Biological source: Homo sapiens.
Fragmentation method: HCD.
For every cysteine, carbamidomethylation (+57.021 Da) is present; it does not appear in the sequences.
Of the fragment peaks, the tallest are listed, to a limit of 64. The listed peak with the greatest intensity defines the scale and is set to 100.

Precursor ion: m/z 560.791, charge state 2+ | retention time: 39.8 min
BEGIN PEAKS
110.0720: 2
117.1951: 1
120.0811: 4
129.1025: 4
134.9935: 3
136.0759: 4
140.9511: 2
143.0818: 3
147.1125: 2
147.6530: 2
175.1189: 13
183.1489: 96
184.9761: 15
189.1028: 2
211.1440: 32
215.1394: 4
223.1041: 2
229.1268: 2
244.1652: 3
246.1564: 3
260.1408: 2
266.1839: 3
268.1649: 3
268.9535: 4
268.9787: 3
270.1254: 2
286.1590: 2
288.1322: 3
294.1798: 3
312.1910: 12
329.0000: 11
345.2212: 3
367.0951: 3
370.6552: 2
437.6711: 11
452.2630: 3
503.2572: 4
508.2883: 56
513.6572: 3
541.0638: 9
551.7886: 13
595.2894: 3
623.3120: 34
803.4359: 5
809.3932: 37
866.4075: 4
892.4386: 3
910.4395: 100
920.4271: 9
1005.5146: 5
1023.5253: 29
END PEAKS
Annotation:
175.1189	y1
246.1564	y2
345.2212	y3
508.2883	y4
623.3120	y5
809.3932	y6
910.4395	y7
1023.5253	y8
211.1440	b2
312.1910	b3
229.1268	y2-NH3
892.4386	y7-H2O
1005.5146	y8-H2O
503.2572	y8-H2O^2
294.1798	b3-H2O
595.2894	b5-H2O
183.1489	a2
551.7886	prec-H2O^2
215.1394	int LT
260.1408	int TW-CO
270.1254	int TW-H2O
288.1322	int TW
136.0759	immonium Y
Matches:
* PLTWDYVAR (confidence 0.99)
Modified residues: none | Molecular formula: C53H77N13O14 | Monoisotopic mass: 1119.5713 Da | From protein: U3 small nucleolar RNA-associated protein 6 homolog (UTP6, Q9NYH9) | Species: Homo sapiens | Neutral mass: 1119.567 Da | Residues the ladder does not order: none